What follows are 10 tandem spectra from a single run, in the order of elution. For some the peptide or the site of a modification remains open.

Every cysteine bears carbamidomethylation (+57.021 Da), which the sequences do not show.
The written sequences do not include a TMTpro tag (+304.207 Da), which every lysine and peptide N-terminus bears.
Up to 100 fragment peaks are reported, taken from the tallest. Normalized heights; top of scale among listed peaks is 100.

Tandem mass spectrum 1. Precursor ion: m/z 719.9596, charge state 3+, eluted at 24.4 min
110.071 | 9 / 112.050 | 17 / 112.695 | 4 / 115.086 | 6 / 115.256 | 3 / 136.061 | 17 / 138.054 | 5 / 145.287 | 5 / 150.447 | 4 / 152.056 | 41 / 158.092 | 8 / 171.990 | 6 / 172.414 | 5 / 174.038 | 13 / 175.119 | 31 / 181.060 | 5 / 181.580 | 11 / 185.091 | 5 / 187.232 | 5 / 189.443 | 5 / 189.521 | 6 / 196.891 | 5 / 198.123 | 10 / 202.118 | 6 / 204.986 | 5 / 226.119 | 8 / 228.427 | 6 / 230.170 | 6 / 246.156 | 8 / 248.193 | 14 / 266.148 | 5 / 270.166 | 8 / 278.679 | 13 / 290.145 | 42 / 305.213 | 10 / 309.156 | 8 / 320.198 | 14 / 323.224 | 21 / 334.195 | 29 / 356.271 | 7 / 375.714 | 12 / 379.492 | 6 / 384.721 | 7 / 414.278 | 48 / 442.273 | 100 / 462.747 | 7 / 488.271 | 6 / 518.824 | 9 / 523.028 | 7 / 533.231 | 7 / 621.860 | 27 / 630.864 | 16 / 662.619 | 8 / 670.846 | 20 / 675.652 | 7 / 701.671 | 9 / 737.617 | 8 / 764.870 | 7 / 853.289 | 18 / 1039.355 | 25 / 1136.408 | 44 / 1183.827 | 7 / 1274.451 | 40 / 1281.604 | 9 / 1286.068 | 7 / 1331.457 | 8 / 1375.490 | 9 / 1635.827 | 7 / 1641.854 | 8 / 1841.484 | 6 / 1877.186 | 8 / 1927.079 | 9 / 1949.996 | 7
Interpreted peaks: 442.27 (b1), 414.28 (a1), 1136.41 (y9), 290.15 (y2), 175.12 (y1), 334.20 (b3 2+), 1039.36 (y8), 853.29 (y6), 375.71 (b4-H2O 2+), 305.21 (tag ion), 198.12 (int(PQ-CO)), 110.07 (immonium H), 226.12 (int(PQ)), 270.17 (b2 2+), 158.09 (y1-NH3), 462.75 (b6-H3PO4 2+), 533.23 (y4), 384.72 (b4 2+)
First choice: HPQTSS(+79.97)PGECCQDDR, weak, 60% or HPQT(+79.97)SSPGECCQDDR, very weak, 20% or HPQTS(+79.97)SPGECCQDDR, very weak, 15%

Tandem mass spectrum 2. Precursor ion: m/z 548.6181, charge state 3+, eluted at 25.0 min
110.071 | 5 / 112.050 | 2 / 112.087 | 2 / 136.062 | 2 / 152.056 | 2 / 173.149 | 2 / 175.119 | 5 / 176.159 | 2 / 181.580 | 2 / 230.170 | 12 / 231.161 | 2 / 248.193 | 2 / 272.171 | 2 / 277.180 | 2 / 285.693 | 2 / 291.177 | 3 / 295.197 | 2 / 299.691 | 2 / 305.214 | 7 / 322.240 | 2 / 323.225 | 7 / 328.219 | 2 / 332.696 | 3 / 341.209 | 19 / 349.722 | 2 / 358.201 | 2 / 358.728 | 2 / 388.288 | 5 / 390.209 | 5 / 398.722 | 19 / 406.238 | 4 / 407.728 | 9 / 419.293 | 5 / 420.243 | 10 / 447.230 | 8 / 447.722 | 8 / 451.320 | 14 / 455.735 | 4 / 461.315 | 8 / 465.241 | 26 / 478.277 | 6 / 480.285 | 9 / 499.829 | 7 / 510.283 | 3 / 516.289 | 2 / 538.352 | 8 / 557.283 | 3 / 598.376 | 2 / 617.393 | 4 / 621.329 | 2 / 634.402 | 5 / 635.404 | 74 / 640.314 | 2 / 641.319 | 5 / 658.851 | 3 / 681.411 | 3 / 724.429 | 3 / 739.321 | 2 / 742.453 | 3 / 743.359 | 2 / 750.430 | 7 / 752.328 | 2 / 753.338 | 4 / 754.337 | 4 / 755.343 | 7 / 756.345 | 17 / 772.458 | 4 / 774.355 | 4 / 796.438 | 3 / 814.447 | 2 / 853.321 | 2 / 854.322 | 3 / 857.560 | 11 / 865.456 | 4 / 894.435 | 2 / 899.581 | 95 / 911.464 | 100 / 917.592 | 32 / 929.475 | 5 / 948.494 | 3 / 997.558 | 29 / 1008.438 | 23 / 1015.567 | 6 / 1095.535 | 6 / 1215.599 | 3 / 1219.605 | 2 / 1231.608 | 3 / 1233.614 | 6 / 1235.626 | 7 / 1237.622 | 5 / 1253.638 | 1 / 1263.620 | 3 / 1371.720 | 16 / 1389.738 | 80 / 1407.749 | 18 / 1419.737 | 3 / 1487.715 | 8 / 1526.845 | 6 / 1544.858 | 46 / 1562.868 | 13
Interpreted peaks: 911.46 (b5-H3PO4), 635.40 (y3), 398.72 (b4-H3PO4 2+), 341.21 (b3-H3PO4 2+), 451.32 (y1), 538.35 (y2), 461.32 (b1), 305.21 (tag ion), 750.43 (y4), 110.07 (immonium H), 617.39 (y3-H2O), 865.46 (y5), 948.49 (y6-H3PO4), 291.18 (b2-NH3 2+), 796.44 (b4-H3PO4), 681.41 (b3-H3PO4), 299.69 (b2 2+), 231.16 (b1 2+), 112.09 (immonium R-NH3), 598.38 (b2)
First choice: RHT(+79.97)DDPSK, very strong, 99%

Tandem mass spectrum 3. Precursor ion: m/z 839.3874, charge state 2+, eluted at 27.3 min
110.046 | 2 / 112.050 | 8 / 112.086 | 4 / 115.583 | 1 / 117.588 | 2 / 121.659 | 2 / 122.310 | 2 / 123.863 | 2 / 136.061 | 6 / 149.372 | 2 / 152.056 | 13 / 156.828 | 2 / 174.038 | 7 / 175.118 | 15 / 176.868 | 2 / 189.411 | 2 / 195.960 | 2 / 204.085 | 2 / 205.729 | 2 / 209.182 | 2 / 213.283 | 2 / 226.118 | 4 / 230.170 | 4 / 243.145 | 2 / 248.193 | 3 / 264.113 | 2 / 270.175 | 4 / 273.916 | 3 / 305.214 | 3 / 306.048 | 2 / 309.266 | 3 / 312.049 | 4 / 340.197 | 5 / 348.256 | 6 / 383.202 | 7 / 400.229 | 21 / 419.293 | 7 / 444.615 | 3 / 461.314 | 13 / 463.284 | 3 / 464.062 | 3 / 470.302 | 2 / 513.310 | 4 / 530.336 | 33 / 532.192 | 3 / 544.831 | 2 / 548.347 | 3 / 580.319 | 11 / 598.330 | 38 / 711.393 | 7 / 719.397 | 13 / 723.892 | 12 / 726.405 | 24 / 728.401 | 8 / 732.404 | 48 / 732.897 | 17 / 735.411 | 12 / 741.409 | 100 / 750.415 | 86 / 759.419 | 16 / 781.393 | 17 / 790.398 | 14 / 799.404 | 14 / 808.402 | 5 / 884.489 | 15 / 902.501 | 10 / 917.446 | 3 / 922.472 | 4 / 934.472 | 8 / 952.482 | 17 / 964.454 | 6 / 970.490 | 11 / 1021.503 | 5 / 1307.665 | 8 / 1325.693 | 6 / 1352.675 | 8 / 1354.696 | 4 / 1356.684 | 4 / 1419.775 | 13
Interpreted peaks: 598.33 (y5), 530.34 (b2-H3PO4), 400.23 (y3), 952.48 (y9-H3PO4), 175.12 (y1), 790.40 (precursor-H3PO4 2+), 461.31 (b1), 580.32 (y5-H2O), 383.20 (y3-NH3), 808.40 (b4-H2O), 112.09 (immonium R-NH3), 305.21 (tag ion)
First choice: RS(+79.97)PTSS(+79.97)PTPQR, moderate, 65% or RS(+79.97)PTSSPT(+79.97)PQR, very weak, 15% or RS(+79.97)PT(+79.97)SSPTPQR, very weak, 5%

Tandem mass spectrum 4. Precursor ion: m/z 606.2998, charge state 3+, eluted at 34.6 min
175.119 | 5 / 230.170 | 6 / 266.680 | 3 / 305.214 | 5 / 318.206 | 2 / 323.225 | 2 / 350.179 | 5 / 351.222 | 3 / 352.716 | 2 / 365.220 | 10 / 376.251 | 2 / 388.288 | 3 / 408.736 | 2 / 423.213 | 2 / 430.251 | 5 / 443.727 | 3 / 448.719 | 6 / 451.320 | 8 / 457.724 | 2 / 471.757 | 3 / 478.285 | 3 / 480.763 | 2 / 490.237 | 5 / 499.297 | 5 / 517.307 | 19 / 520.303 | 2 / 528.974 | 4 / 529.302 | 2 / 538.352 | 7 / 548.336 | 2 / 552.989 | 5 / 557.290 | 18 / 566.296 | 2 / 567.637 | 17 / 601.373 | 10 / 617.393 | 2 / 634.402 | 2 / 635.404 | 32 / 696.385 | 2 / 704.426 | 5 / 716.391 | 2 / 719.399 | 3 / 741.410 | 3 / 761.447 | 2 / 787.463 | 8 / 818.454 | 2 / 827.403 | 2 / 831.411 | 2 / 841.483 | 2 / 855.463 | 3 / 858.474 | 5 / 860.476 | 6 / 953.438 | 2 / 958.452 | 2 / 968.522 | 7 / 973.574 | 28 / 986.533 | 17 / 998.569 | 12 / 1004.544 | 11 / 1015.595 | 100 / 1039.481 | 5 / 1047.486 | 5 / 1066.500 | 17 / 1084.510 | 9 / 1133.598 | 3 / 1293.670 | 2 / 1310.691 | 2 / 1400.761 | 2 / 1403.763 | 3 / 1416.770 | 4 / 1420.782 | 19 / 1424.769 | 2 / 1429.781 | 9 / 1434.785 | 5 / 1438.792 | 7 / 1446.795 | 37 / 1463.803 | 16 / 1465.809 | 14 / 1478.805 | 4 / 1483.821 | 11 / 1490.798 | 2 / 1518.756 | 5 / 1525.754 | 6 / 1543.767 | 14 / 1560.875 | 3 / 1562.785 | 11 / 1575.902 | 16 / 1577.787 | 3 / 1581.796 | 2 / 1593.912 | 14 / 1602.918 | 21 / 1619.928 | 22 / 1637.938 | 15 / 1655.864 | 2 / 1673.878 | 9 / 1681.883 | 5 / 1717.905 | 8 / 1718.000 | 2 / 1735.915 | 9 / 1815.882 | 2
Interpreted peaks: 635.40 (y3), 365.22 (b4-H3PO4 2+), 601.37 (b3-H3PO4), 1084.51 (b7-H3PO4), 451.32 (y1), 538.35 (y2), 448.72 (b5-H2O 2+), 305.21 (tag ion), 350.18 (b3 2+), 704.43 (y4-H3PO4), 266.68 (b2 2+), 318.21 (y3 2+), 457.72 (b5 2+), 408.74 (b5-H3PO4 2+), 376.25 (b1), 352.72 (y4-H3PO4 2+), 617.39 (y3-H2O), 827.40 (b4)
First choice: ARS(+79.97)QSTS(+79.97)PSK, strong, 85%

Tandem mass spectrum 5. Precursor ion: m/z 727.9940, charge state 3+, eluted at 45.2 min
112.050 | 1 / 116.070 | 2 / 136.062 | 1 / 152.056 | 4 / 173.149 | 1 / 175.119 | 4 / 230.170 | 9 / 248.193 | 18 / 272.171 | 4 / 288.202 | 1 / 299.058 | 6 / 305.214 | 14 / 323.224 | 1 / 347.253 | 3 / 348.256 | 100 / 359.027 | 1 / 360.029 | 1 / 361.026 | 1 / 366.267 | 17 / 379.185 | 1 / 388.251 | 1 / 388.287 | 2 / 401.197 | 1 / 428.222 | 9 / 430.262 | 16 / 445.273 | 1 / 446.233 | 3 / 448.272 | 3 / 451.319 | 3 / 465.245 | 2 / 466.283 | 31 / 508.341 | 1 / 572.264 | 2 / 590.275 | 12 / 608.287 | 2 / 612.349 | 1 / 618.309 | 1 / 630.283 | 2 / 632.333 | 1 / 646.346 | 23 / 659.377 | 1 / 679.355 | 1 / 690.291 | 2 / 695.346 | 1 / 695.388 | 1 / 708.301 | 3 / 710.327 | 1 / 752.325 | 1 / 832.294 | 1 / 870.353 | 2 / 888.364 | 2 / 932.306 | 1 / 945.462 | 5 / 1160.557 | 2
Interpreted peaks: 305.21 (tag ion), 945.46 (y8), 175.12 (y1), 572.26 (y10-NH3 2+), 465.25 (b1), 1160.56 (y10), 632.33 (y5), 288.20 (y2)
First choice: CTSTTS(+79.97)SQSEPSEQLR, very weak, 30% or CTS(+79.97)TTSSQSEPSEQLR, very weak, 20% or CTSTT(+79.97)SSQSEPSEQLR, very weak, 15% or CT(+79.97)STTSSQSEPSEQLR, very weak, 10%

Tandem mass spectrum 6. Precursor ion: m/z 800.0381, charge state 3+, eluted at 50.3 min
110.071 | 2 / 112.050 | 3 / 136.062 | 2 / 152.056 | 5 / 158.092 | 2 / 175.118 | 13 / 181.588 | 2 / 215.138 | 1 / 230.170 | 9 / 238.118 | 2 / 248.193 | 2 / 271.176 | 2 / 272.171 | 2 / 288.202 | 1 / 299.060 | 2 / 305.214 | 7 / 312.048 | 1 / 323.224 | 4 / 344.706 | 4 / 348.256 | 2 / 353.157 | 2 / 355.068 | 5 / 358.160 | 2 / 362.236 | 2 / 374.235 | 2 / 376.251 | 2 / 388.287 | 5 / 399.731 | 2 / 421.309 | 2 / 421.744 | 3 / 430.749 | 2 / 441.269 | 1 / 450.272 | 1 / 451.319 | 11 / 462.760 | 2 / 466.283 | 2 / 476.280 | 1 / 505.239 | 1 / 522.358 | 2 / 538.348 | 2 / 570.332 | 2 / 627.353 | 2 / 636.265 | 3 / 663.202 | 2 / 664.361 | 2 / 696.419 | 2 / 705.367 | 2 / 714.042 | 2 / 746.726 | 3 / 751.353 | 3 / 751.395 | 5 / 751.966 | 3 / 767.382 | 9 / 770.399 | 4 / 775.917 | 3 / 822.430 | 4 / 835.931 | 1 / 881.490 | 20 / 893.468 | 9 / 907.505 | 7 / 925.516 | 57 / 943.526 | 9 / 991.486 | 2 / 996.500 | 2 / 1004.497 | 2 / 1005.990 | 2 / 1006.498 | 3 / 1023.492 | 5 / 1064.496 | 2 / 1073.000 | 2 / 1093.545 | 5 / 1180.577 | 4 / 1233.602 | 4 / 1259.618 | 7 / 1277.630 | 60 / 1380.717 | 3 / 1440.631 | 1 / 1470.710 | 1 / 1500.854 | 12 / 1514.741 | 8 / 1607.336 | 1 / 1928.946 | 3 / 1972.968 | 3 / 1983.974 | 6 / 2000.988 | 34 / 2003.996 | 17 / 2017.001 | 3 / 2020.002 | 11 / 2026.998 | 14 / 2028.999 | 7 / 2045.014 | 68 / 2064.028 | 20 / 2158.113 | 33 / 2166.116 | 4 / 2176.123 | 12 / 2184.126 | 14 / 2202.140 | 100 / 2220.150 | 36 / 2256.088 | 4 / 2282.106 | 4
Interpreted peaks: 1277.63 (y13), 175.12 (y1), 893.47 (y9), 767.38 (precursor-H3PO4 3+), 1514.74 (y16-H3PO4), 1259.62 (y13-H2O), 305.21 (tag ion), 1023.49 (b7-H3PO4), 751.40 (y7), 1093.55 (y11), 344.71 (b4-H3PO4 2+), 1180.58 (y12), 822.43 (y8), 421.74 (b6-H3PO4 2+), 271.18 (y2-NH3), 1004.50 (y10-H2O), 664.36 (y6), 158.09 (y1-NH3), 362.24 (b1), 835.93 (y17-H3PO4 2+), 288.20 (y2), 476.28 (y4), 1440.63 (y14-H2O)
First choice: GTS(+79.97)RPGT(+79.97)PSAEAASTSSTLR, moderate, 65% or GT(+79.97)SRPGT(+79.97)PSAEAASTSSTLR, very weak, 30%

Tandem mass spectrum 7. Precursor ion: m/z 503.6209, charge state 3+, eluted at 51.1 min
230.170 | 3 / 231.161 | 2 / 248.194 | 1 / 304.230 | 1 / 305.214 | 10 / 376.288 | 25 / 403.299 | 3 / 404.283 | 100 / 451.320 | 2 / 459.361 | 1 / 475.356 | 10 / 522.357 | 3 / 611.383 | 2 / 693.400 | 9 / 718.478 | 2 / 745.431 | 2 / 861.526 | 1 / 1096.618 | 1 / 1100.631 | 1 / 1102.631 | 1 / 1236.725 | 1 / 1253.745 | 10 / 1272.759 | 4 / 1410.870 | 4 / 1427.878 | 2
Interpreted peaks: 305.21 (tag ion), 693.40 (b3-H3PO4), 522.36 (y2), 718.48 (y4), 231.16 (b1 2+), 451.32 (y1)
First choice: RYS(+79.97)PVAK, strong, 90%

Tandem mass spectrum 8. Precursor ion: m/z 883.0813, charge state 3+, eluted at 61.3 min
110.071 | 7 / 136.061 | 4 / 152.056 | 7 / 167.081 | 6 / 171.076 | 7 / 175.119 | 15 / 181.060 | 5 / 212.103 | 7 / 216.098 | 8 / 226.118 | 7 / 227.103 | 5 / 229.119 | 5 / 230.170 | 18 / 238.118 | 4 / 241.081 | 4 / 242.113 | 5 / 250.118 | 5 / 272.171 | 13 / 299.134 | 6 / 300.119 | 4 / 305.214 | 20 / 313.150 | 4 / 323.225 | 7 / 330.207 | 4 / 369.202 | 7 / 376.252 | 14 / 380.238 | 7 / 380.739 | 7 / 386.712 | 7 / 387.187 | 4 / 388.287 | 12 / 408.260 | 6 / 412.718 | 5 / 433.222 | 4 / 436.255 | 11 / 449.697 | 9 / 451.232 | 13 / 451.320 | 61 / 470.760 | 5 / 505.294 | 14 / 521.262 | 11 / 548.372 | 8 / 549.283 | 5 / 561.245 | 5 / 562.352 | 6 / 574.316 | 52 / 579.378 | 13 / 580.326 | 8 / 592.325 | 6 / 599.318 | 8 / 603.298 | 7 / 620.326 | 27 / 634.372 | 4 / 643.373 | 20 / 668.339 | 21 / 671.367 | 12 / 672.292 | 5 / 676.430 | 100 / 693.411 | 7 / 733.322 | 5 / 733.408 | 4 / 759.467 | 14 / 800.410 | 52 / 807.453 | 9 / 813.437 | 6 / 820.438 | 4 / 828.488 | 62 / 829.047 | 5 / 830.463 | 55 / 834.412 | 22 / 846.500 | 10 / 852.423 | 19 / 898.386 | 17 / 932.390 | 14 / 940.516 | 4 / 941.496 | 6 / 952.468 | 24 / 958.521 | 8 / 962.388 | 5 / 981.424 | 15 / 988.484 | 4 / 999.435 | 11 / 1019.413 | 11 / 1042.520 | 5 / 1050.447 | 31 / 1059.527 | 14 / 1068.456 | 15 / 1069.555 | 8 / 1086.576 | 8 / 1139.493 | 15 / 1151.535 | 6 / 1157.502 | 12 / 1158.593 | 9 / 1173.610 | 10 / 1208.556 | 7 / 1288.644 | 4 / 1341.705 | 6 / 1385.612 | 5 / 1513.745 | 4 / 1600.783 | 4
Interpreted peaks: 830.46 (y7), 620.33 (y5), 668.34 (b3-H3PO4), 305.21 (tag ion), 852.42 (b5-H3PO4), 175.12 (y1), 932.39 (b5-H2O), 272.17 (y2), 436.26 (b1), 1173.61 (y10), 1069.56 (y9-NH3), 958.52 (y8), 1086.58 (y9), 599.32 (b2), 226.12 (int(GPA)), 110.07 (immonium H), 603.30 (y5-NH3), 1208.56 (b9-H3PO4), 1151.54 (b8-H3PO4), 813.44 (y7-NH3), 941.50 (y8-NH3), 1341.71 (y12), 408.26 (a1), 1513.75 (y14), 733.41 (y6), 300.12 (int(PSD)), 313.15 (int(GPAS)), 1600.78 (y15)
First choice: MYS(+79.97)PSPSDGPASQQPLPNHPR, very strong, 98%

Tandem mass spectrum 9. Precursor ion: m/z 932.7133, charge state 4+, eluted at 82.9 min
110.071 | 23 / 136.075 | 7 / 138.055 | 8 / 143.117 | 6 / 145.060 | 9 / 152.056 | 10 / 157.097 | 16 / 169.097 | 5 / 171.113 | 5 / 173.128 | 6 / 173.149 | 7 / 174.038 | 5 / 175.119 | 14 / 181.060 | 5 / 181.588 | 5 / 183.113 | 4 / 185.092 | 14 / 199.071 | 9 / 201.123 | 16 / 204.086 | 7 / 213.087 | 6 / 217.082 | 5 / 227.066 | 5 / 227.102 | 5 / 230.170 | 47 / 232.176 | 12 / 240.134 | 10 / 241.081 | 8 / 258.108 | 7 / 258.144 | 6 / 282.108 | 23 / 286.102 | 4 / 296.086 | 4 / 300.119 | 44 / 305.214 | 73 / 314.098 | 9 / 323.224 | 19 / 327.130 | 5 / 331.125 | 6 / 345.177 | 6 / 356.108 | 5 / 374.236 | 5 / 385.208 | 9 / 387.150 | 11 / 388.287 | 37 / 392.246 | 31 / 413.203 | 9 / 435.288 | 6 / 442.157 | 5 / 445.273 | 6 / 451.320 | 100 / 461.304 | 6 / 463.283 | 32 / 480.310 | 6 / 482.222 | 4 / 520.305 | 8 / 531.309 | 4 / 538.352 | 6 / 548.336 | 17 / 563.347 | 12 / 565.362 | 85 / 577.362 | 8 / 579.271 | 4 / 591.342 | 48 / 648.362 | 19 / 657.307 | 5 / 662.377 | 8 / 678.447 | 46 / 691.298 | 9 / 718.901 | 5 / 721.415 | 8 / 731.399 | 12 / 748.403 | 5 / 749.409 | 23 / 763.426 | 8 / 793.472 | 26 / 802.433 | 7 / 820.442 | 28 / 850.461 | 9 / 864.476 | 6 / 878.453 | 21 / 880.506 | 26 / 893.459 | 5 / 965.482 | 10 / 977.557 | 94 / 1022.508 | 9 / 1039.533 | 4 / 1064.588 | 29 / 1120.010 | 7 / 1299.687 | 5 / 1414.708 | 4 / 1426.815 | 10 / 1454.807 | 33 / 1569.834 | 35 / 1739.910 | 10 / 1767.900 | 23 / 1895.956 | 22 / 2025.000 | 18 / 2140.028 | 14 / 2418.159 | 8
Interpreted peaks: 451.32 (y1), 977.56 (y6), 565.36 (y2), 305.21 (tag ion), 591.34 (b3), 678.45 (y3), 300.12 (int(PSD)), 1569.83 (b10), 1454.81 (b9), 463.28 (b2), 392.25 (b1), 1064.59 (y7), 880.51 (y5), 793.47 (y4), 749.41 (b5), 1767.90 (b12-H2O), 282.11 (int(PSD-H2O)), 1895.96 (b13-H2O), 878.45 (b6), 648.36 (b4), 2025.00 (b14-H2O), 548.34 (y2-NH3), 201.12 (int(LS)), 157.10 (int(SP-CO)), 2140.03 (b15-NH3), 185.09 (int(SP)), 563.35 (a3), 731.40 (b5-H2O), 387.15 (int(EQE)), 1426.82 (a9), 965.48 (b7), 1022.51 (b8), 385.21 (int(LSPS)), 850.46 (a6), 199.07 (int(ES-H2O)), 413.20 (int(PSDL)), 145.06 (int(SG)), 577.36 (int(SGK)), 721.42 (a5), 258.11 (int(EQ)), 435.29 (a2), 173.13 (int(LS-CO)), 143.12 (int(GL-CO)), 445.27 (b2-H2O), 893.46 (b12 2+), 217.08 (int(ES)), 171.11 (int(GL)), 718.90 (b9-H2O 2+), 183.11 (int(LS-H2O))
First choice: SAQGTESGKDSEQENGLGS(+79.97)LSPSDLNK, moderate, 70% or SAQGTESGKDS(+79.97)EQENGLGSLSPSDLNK, very weak, 20% or SAQGTESGKDSEQENGLGSLS(+79.97)PSDLNK, very weak, 5%

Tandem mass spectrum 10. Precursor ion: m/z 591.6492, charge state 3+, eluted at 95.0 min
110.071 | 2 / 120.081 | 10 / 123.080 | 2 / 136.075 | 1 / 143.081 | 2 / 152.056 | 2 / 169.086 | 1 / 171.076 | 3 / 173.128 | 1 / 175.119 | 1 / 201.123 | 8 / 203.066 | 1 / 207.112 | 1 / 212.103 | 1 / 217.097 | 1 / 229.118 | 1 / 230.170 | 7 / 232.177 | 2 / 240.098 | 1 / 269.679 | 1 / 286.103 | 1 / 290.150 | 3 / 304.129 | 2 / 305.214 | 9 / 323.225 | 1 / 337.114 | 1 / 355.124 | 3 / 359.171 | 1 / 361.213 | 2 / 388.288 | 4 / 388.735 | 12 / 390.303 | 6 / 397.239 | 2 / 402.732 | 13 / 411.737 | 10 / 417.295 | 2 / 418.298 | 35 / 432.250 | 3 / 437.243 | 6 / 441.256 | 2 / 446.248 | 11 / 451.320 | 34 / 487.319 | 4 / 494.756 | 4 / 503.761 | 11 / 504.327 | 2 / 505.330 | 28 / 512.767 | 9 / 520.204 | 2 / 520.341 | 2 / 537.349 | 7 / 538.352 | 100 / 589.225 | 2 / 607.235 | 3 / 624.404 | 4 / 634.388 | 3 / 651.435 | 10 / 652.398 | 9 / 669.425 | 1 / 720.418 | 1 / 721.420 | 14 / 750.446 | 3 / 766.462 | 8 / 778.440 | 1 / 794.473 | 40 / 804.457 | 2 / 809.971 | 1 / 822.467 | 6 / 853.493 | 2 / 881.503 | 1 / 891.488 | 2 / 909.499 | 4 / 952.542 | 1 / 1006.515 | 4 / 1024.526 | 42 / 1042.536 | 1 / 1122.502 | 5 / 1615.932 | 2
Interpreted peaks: 538.35 (y2), 1024.53 (b7-H3PO4), 418.30 (b1), 451.32 (y1), 505.33 (b2), 721.42 (b4-H3PO4), 651.44 (y3), 120.08 (immonium F), 305.21 (tag ion), 652.40 (b3), 201.12 (int(IS)), 766.46 (y4), 390.30 (a1), 822.47 (b5-H3PO4), 1122.50 (b7), 487.32 (b2-H2O), 624.40 (a3), 909.50 (b6-H3PO4), 634.39 (b3-H2O), 853.49 (y5), 520.34 (y2-H2O), 229.12 (int(DI)), 203.07 (int(SD)), 269.68 (y2 2+), 173.13 (int(IS-CO))
First choice: ISFS(+79.97)TSDISK, very strong, 98%

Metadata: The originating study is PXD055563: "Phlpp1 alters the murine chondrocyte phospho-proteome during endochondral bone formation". The sample material stems from Mus musculus. Conditions of this sample: material: chondrocytes; extract: phosphopeptide enriched (Fe-NTA); fraction: 04. Protein cleavage by trypsin. The experiment used Orbitrap Fusion Lumos as its mass spectrometer.